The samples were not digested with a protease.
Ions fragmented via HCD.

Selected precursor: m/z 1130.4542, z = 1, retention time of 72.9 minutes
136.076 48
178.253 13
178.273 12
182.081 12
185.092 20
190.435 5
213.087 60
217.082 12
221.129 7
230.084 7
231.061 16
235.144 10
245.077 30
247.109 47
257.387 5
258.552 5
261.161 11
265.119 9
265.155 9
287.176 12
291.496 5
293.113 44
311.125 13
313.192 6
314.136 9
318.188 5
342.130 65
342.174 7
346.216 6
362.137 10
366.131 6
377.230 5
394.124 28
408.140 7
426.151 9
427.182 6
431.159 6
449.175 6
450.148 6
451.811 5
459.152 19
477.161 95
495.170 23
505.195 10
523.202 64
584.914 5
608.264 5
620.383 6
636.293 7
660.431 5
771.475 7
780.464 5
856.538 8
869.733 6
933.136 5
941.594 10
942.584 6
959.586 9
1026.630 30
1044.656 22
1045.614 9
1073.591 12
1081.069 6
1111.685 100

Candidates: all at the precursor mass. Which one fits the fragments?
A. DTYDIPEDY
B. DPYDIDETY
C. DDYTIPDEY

C: DDYTIPDEY. The counts of b and y ions that match are 7 for A, 2 for B and 9 for C.

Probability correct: 99%
Identified fragments:
mz,ion
136.076,Imm-Y
182.081,y1
231.061,b2
293.113,y2-H2O
311.125,y2
342.130,internal-PDE
366.131,a3
394.124,b3
408.140,y3-H2O
426.151,y3
477.161,b4-H2O
495.170,b4
505.195,y4-H2O
523.202,y4
608.264,b5
636.293,y5